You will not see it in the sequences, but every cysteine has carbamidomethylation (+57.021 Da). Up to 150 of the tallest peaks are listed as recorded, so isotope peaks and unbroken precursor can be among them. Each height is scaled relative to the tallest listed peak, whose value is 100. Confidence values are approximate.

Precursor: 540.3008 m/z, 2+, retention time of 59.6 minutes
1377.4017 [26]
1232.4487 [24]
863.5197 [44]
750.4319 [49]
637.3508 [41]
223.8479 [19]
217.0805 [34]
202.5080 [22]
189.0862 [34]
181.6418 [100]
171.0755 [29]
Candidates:
1) TDLLEFLTK | good, 90%
Mods: none | Formula: C50H82N10O16 | Calculated monoisotopic mass: 1078.5910 Da | Precursor error: -3.7 ppm | Matched intensity: 48% | Bonds covered: 3 of 8 | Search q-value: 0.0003 | Organism: Saccharomyces cerevisiae | Neutral mass: 1078.587 Da | Stretches of unproven order: T1-D2, E5-K9
Explained peaks:
189.0862	a2
217.0805	b2
637.3508	y5
750.4319	y6
863.5197	y7

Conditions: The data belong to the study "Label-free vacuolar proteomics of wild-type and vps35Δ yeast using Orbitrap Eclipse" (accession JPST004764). Taxon: Saccharomyces cerevisiae. Experimental condition: strain: BY4741; material: isolated vacuoles; genotype: vps35 deletion; time: stationary phase. Enzyme: trypsin. Precursors were fragmented using HCD; instrument: Orbitrap Eclipse.